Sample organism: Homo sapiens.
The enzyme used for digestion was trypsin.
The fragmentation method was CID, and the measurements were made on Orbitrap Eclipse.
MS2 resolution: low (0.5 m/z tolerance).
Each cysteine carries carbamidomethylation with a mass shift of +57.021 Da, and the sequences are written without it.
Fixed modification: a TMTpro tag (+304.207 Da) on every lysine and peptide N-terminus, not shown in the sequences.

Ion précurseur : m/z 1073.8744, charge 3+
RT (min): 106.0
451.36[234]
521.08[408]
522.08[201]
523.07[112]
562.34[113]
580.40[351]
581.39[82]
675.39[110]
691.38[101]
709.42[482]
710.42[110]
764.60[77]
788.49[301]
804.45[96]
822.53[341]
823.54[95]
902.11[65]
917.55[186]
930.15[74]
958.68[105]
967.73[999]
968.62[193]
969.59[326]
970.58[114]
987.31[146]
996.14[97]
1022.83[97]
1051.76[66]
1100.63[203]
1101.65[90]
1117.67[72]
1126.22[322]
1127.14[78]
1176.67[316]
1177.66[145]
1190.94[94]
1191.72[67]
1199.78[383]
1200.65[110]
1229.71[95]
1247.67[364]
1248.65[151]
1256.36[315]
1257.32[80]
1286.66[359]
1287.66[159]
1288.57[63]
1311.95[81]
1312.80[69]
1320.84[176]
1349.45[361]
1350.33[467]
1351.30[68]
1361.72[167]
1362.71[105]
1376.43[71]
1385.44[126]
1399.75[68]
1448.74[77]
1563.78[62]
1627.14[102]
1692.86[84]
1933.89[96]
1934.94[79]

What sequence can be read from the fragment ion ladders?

Charge 3+ and m/z 1073.8744 put the neutral mass of the precursor at 3218.601 Da.

y-ion ladder, read starting at the C-terminus, from H2O plus a proton (19.018):
y1 451.36: +432.34 = K(+304.21)
y2 580.40: +129.04 = E
y3 709.42: +129.02 = E
y4 822.53: +113.11 = L/I
y5 969.59: +147.06 = F
y6 1100.63: +131.04 = M
y7 1229.71: +129.08 = E
y8 1286.66: +56.95 = G
y9 1399.75: +113.09 = L/I
MH+ minus the last y ion: 1819.86 = an open gap

b-ion ladder, read starting at the N-terminus, from a single proton (1.007):
b2 562.34: +561.33 = tentatively A + W, or C(+57.02) + P, or E + Q, or R + T, after taking off the terminal +304.21, order unknown
b3 675.39: +113.05 = L/I
b4 788.49: +113.10 = L/I
b5 917.55: +129.06 = E
b7 1176.67: +259.12 = tentatively C(+57.02) + V, or M + Q, order unknown
b8 1247.67: +71.00 = A
b9 1361.72: +114.05 = N
b10 1448.74: +87.02 = S
b11 1563.78: +115.04 = D
b12 1692.86: +129.08 = E
b14 1933.89: +241.03 = tentatively L/I + Q, order unknown

Between the cleavages of b 1692.86 and y 1399.75, by the precursor mass: 128.01 = Q

Together the steps give <561.33>LLE<259.12>ANSDEQLGEMFLEEK, with each open stretch written as its mass. I and L are not distinguished.

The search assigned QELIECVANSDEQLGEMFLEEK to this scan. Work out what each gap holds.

The gap of 561.33 is (tmtpro)-QE, calculated 561.308.
The gap of 259.12 is C(cam)V, calculated 259.099.
Its calculated mass is 3218.597 Da, and the precursor gives 3218.601.

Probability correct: 0.99
Ion assignments:
451.36,y1
562.34,b2
580.40,y2
581.39,y2 M+1
675.39,b3
691.38,y3-H2O
709.42,y3
710.42,y3 M+1
764.60,y10^2
788.49,b4
804.45,y4-H2O
822.53,y4
823.54,y4 M+1
902.11,b13-H2O^2
917.55,b5
930.15,y13^2
958.68,b14-H2O^2
967.73,b14^2
969.59,y5
970.58,y5 M+1
987.31,y14^2 or b15-H2O^2
996.14,b15^2
1022.83,y15^2
1051.76,b16-H2O^2
1100.63,y6
1101.65,y6 M+1
1126.22,b17^2
1176.67,b7
1177.66,b7 M+1
1199.78,b18^2
1229.71,y7
1247.67,b8
1248.65,b8 M+1
1256.36,b19^2
1286.66,y8
1287.66,y8 M+1
1320.84,b20^2 or y20-H2O^2
1361.72,b9
1362.71,b9 M+1
1376.43,b21-H2O^2
1385.44,b21^2 or y21-H2O^2
1399.75,y9
1448.74,b10
1563.78,b11
1692.86,b12
1933.89,b14
1934.94,b14 M+1